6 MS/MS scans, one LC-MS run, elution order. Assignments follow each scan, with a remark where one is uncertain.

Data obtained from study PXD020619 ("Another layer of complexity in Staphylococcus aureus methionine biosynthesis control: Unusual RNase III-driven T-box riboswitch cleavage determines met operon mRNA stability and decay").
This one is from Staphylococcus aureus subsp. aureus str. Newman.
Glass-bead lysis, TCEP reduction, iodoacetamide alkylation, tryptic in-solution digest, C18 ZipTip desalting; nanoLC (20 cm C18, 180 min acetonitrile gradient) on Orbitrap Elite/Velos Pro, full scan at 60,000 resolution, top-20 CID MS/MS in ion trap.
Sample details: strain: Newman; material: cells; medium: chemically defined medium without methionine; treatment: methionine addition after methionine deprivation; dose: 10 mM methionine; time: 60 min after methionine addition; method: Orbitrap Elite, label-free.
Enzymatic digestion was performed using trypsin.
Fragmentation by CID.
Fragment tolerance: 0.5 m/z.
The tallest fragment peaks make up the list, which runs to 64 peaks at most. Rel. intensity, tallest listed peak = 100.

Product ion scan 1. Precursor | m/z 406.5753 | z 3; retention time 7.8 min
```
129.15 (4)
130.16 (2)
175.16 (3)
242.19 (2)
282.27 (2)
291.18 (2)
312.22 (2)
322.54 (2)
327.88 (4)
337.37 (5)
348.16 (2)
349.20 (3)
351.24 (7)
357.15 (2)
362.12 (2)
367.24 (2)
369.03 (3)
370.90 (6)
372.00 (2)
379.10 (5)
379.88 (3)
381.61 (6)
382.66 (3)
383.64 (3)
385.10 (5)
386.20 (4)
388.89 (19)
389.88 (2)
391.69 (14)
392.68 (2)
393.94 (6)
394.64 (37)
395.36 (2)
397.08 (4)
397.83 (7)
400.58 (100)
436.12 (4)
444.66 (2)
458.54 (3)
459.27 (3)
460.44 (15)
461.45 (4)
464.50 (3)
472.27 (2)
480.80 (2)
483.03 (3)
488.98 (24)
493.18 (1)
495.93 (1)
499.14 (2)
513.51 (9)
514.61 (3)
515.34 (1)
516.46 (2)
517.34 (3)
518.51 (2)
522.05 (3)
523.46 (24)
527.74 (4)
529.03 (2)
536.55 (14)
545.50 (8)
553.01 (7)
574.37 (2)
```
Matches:
- LKH[Carbamidomethyl]QHIIGSK (prob. 45%)
- [Carbamidomethyl]-LKHQHIIGSK (prob. 15%)
- LKHQH[Carbamidomethyl]IIGSK (prob. 10%)
- LK[Carbamidomethyl]HQHIIGSK (prob. 5%)
Observed mass: 1216.704 Da
Peak identities for the first candidate:
```
129.15 (4) none
130.16 (2) none
175.16 (3) none
242.19 (2) b2
282.27 (2) none
291.18 (2) y3
312.22 (2) none
322.54 (2) none
327.88 (4) none
337.37 (5) none
348.16 (2) none
349.20 (3) none
351.24 (7) none
357.15 (2) none
362.12 (2) none
367.24 (2) none
369.03 (3) none
370.90 (6) none
372.00 (2) none
379.10 (5) none
379.88 (3) none
381.61 (6) none
382.66 (3) none
383.64 (3) none
385.10 (5) none
386.20 (4) none
388.89 (19) none
389.88 (2) none
391.69 (14) y7^2+
392.68 (2) none
393.94 (6) none
394.64 (37) none
395.36 (2) none
397.08 (4) none
397.83 (7) none
400.58 (100) precursor-H2O^3+
436.12 (4) none
444.66 (2) none
458.54 (3) none
459.27 (3) none
460.44 (15) none
461.45 (4) none
464.50 (3) none
472.27 (2) none
480.80 (2) none
483.03 (3) none
488.98 (24) y8^2+
493.18 (1) none
495.93 (1) none
499.14 (2) none
513.51 (9) none
514.61 (3) none
515.34 (1) none
516.46 (2) none
517.34 (3) y5
518.51 (2) none
522.05 (3) none
523.46 (24) none
527.74 (4) none
529.03 (2) none
536.55 (14) b9^2+
545.50 (8) none
553.01 (7) none
574.37 (2) none
```

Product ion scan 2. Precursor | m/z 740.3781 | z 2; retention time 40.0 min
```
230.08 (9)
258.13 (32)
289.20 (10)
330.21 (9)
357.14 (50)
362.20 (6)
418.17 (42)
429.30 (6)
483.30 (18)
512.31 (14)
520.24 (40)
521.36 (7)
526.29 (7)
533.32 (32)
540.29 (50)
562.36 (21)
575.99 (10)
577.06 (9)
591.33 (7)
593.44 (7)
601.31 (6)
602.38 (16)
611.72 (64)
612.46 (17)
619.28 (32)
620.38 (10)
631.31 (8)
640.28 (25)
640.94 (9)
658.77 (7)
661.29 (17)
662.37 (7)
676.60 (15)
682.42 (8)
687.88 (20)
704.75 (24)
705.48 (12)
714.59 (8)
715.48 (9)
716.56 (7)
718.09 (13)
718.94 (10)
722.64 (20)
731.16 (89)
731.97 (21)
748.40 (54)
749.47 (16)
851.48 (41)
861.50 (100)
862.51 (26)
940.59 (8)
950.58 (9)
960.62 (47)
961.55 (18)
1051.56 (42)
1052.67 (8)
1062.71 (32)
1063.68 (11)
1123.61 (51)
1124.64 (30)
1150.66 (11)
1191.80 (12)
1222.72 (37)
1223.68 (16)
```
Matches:
- [Carbamidomethyl]-AEVYVLSKDEGGR (prob. 35%)
- AE[Carbamidomethyl]VYVLSKDEGGR (prob. 30%)
Observed mass: 1478.742 Da
Peak identities for the first candidate:
```
230.08 (9) a2
258.13 (32) b2
289.20 (10) y3
330.21 (9) none
357.14 (50) b3
362.20 (6) none
418.17 (42) y4
429.30 (6) none
483.30 (18) none
512.31 (14) none
520.24 (40) b4
521.36 (7) b4 M+1
526.29 (7) none
533.32 (32) y5
540.29 (50) none
562.36 (21) y10^2+
575.99 (10) none
577.06 (9) none
591.33 (7) a5
593.44 (7) none
601.31 (6) b5-H2O
602.38 (16) none
611.72 (64) y11^2+
612.46 (17) none
619.28 (32) b5
620.38 (10) b5 M+1
631.31 (8) none
640.28 (25) none
640.94 (9) none
658.77 (7) none
661.29 (17) y6
662.37 (7) y6 M+1
676.60 (15) y12^2+
682.42 (8) none
687.88 (20) none
704.75 (24) none
705.48 (12) none
714.59 (8) b6-H2O
715.48 (9) none
716.56 (7) none
718.09 (13) none
718.94 (10) none
722.64 (20) none
731.16 (89) precursor-H2O^2+
731.97 (21) none
748.40 (54) y7
749.47 (16) y7 M+1
851.48 (41) none
861.50 (100) y8
862.51 (26) y8 M+1
940.59 (8) none
950.58 (9) none
960.62 (47) y9
961.55 (18) y9 M+1
1051.56 (42) none
1052.67 (8) none
1062.71 (32) b9
1063.68 (11) b9 M+1
1123.61 (51) y10
1124.64 (30) y10 M+1
1150.66 (11) none
1191.80 (12) b10
1222.72 (37) y11
1223.68 (16) y11 M+1
```

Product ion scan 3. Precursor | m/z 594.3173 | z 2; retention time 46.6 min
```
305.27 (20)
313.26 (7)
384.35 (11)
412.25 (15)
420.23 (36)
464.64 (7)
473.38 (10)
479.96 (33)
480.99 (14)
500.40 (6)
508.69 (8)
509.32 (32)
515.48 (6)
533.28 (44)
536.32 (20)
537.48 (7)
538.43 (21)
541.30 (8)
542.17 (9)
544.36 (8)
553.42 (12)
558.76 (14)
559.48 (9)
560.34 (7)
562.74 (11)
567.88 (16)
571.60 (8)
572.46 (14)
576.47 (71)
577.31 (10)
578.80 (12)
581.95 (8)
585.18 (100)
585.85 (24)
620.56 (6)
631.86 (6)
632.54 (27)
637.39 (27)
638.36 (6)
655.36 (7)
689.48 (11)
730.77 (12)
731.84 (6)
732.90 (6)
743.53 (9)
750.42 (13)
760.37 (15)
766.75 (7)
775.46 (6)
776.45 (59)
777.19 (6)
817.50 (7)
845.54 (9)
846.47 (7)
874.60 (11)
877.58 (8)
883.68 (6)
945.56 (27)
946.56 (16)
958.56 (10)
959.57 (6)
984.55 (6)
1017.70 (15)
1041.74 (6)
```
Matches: no reliable match
Observed mass: 1186.620 Da

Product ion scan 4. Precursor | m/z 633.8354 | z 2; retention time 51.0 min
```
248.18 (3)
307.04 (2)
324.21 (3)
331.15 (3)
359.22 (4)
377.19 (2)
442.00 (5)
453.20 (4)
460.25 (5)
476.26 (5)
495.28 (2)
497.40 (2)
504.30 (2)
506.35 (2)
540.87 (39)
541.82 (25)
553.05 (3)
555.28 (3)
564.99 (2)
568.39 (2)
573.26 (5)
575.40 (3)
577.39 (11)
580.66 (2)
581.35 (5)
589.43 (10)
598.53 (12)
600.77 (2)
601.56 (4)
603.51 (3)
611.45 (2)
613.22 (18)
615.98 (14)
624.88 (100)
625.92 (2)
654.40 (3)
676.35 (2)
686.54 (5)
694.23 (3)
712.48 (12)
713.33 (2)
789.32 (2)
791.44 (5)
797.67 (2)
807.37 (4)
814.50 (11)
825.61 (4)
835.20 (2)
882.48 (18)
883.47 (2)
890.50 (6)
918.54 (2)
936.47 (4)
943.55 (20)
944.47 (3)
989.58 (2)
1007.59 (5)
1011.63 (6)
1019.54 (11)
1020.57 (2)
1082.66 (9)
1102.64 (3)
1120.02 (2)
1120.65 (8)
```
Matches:
- AN[Deamidated]HEQIIEAIK (prob. 98%)
Modified residues: deamidation on N2; Protein: Large ribosomal subunit protein bL12 (rplL, A6QEJ2); Observed mass: 1265.656 Da
Peak identities:
```
248.18 (3) none
307.04 (2) b3-NH3
324.21 (3) b3
331.15 (3) y3
359.22 (4) none
377.19 (2) none
442.00 (5) none
453.20 (4) b4
460.25 (5) y4
476.26 (5) none
495.28 (2) none
497.40 (2) none
504.30 (2) none
506.35 (2) none
540.87 (39) y9^2+
541.82 (25) none
553.05 (3) none
555.28 (3) none
564.99 (2) none
568.39 (2) none
573.26 (5) y5
575.40 (3) none
577.39 (11) none
580.66 (2) none
581.35 (5) b5
589.43 (10) y10-H2O^2+
598.53 (12) y10^2+
600.77 (2) none
601.56 (4) none
603.51 (3) none
611.45 (2) none
613.22 (18) none
615.98 (14) none
624.88 (100) precursor-H2O^2+
625.92 (2) none
654.40 (3) none
676.35 (2) b6-H2O
686.54 (5) y6
694.23 (3) b6
712.48 (12) none
713.33 (2) none
789.32 (2) none
791.44 (5) none
797.67 (2) none
807.37 (4) b7
814.50 (11) y7
825.61 (4) none
835.20 (2) none
882.48 (18) none
883.47 (2) none
890.50 (6) none
918.54 (2) b8-H2O
936.47 (4) b8
943.55 (20) y8
944.47 (3) y8 M+1
989.58 (2) b9-H2O
1007.59 (5) b9
1011.63 (6) none
1019.54 (11) none
1020.57 (2) none
1082.66 (9) none
1102.64 (3) b10-H2O
1120.02 (2) none
1120.65 (8) b10
```

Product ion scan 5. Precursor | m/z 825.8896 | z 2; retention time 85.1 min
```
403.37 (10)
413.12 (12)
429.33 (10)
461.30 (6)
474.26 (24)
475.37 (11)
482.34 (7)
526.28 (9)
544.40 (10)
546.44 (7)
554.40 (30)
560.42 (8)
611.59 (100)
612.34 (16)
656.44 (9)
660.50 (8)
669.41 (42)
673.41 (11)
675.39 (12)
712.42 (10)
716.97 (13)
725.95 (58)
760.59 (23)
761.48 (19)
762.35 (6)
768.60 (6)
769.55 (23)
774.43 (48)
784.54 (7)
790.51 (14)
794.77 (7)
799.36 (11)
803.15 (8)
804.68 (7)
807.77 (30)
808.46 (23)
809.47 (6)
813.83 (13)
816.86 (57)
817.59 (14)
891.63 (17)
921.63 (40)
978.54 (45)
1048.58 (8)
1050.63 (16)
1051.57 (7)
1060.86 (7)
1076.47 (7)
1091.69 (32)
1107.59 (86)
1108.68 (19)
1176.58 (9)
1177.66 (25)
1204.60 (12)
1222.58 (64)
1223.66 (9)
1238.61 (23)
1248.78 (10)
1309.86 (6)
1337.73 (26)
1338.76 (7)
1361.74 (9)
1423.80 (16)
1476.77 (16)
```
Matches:
- LSIDN[Deamidated]GEFYHAIDR (prob. 99%)
Modified residues: deamidation on N5; Observed mass: 1649.765 Da
Peak identities:
```
403.37 (10) y3
413.12 (12) none
429.33 (10) b4
461.30 (6) y7^2+
474.26 (24) y4
475.37 (11) none
482.34 (7) none
526.28 (9) b5-H2O
544.40 (10) b5
546.44 (7) none
554.40 (30) y9^2+
560.42 (8) none
611.59 (100) y5
612.34 (16) none
656.44 (9) none
660.50 (8) y11-H2O^2+
669.41 (42) y11^2+
673.41 (11) none
675.39 (12) none
712.42 (10) b7-H2O
716.97 (13) none
725.95 (58) y12^2+
760.59 (23) none
761.48 (19) none
762.35 (6) none
768.60 (6) none
769.55 (23) y13^2+
774.43 (48) y6
784.54 (7) none
790.51 (14) none
794.77 (7) none
799.36 (11) none
803.15 (8) none
804.68 (7) none
807.77 (30) none
808.46 (23) none
809.47 (6) none
813.83 (13) none
816.86 (57) precursor-H2O^2+
817.59 (14) none
891.63 (17) none
921.63 (40) y7
978.54 (45) none
1048.58 (8) none
1050.63 (16) y8
1051.57 (7) y8 M+1
1060.86 (7) none
1076.47 (7) none
1091.69 (32) none
1107.59 (86) y9
1108.68 (19) y9 M+1
1176.58 (9) none
1177.66 (25) b10
1204.60 (12) y10-H2O
1222.58 (64) y10
1223.66 (9) y10 M+1
1238.61 (23) none
1248.78 (10) b11
1309.86 (6) none
1337.73 (26) y11
1338.76 (7) y11 M+1
1361.74 (9) b12
1423.80 (16) none
1476.77 (16) b13
```

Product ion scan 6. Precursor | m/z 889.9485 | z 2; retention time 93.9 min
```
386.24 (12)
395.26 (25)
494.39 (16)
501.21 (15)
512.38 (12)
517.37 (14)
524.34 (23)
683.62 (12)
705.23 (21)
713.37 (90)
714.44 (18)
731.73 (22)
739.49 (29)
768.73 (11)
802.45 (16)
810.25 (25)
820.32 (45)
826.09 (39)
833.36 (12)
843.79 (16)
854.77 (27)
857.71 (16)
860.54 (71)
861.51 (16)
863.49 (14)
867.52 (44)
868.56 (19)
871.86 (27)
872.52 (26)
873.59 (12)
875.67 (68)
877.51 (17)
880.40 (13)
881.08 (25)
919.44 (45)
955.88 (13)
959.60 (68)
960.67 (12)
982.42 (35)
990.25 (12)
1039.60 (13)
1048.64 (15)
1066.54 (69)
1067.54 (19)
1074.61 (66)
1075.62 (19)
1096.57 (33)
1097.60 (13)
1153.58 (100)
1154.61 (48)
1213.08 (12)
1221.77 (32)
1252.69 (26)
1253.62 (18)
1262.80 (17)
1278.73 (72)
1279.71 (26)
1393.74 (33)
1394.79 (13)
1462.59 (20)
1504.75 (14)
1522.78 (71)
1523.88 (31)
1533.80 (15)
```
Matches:
- [Carbamidomethyl]-AKEDGFDVFPVAEAVK (prob. 70%)
Observed mass: 1777.882 Da
Peak identities:
```
386.24 (12) b3
395.26 (25) none
494.39 (16) none
501.21 (15) b4
512.38 (12) none
517.37 (14) y5
524.34 (23) none
683.62 (12) none
705.23 (21) b6
713.37 (90) y7
714.44 (18) y7 M+1
731.73 (22) none
739.49 (29) none
768.73 (11) none
802.45 (16) b7-H2O
810.25 (25) none
820.32 (45) b7
826.09 (39) y15^2+
833.36 (12) none
843.79 (16) none
854.77 (27) none
857.71 (16) none
860.54 (71) y8
861.51 (16) y8 M+1
863.49 (14) none
867.52 (44) none
868.56 (19) none
871.86 (27) none
872.52 (26) none
873.59 (12) none
875.67 (68) none
877.51 (17) none
880.40 (13) none
881.08 (25) precursor-H2O^2+
919.44 (45) b8
955.88 (13) none
959.60 (68) y9
960.67 (12) y9 M+1
982.42 (35) none
990.25 (12) none
1039.60 (13) none
1048.64 (15) none
1066.54 (69) b9
1067.54 (19) b9 M+1
1074.61 (66) y10
1075.62 (19) y10 M+1
1096.57 (33) none
1097.60 (13) none
1153.58 (100) none
1154.61 (48) none
1213.08 (12) none
1221.77 (32) y11
1252.69 (26) none
1253.62 (18) none
1262.80 (17) none
1278.73 (72) y12
1279.71 (26) y12 M+1
1393.74 (33) y13
1394.79 (13) y13 M+1
1462.59 (20) b13
1504.75 (14) y14-H2O
1522.78 (71) y14
1523.88 (31) y14 M+1
1533.80 (15) b14
```